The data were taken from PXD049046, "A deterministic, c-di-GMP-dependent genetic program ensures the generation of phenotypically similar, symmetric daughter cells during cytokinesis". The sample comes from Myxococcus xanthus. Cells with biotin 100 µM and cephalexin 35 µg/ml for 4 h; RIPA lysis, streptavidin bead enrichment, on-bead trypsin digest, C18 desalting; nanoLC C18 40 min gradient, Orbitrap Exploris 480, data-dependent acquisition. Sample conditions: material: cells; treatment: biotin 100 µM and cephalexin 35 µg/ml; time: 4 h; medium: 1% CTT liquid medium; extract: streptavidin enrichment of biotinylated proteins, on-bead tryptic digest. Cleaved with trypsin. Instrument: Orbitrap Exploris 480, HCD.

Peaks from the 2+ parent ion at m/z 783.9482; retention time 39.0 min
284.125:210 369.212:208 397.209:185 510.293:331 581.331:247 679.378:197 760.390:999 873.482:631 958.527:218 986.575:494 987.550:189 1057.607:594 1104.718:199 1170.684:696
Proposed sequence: APDILALIPYRVPE, probable, 90%
Mods: none
Formula: C74H119N17O20
Theoretical neutral mass: 1565.8817 Da
Mass error: +0.1 ppm
Intensity explained: 67%
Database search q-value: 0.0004
Observed mass: 1565.882 Da
Specificity: one end was not made by the enzyme
Residues the ladder does not order: A1-D3, I8-E14
Peak annotations: y10 at 1170.684, y7 at 873.482, y9 at 1057.607, y8 at 986.575, b5 at 510.293, b6 at 581.331, b3 at 284.125, a4 at 369.212, b4 at 397.209